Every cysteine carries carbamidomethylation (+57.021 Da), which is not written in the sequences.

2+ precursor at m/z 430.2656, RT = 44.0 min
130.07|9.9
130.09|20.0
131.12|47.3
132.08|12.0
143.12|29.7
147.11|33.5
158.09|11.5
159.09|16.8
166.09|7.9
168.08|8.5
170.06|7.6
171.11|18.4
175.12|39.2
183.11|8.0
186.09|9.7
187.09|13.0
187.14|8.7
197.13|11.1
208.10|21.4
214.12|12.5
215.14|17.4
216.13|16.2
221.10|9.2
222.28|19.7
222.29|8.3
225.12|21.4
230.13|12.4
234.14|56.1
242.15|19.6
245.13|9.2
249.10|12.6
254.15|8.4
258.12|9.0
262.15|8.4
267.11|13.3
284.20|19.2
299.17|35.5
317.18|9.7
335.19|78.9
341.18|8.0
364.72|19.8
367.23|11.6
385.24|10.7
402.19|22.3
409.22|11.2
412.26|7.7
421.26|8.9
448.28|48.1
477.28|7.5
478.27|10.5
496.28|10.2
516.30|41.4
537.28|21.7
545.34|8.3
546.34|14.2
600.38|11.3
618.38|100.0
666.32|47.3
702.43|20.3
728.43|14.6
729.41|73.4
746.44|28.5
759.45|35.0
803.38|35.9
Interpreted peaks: 618.38 is y6; 335.19 is y3; 729.41 is y7-NH3; 234.14 is y2; 448.28 is y4; 299.17 is b3; 147.11 is y1; 746.44 is y7; 225.12 is b2-NH3; 130.09 is y1-NH3; 364.72 is y7-H2O 2+; 242.15 is b2; 284.20 is internal-GIL; 215.14 is internal-LT; 216.13 is y2-H2O; 728.43 is y7-H2O; 158.09 is internal-QG-CO; 600.38 is y6-H2O; 197.13 is internal-LT-H2O; 385.24 is internal-GILT; 186.09 is internal-QG; 317.18 is y3-H2O; 421.26 is parent-H2O 2+; 187.14 is internal-LT-CO; 412.26 is b4
Top hit: IQGILTSK, near certain, 99%
Mods: none; Formula: C38H70N10O12; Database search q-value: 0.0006; Observed mass: 858.517 Da
Apparently also in the isolation window: VAWEHEQFSR [z=3] - 171.11 is b2; 175.12 is y1; 262.15 is y2; 409.22 is y3; 537.28 is y4; 666.32 is y5; 803.38 is y6

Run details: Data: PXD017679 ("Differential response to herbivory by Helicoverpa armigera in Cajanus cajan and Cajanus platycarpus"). The sample derives from Cajanus cajan. Sample details: material: leaf. Peptides were generated by digestion with trypsin. Which instrument? Q Exactive HF.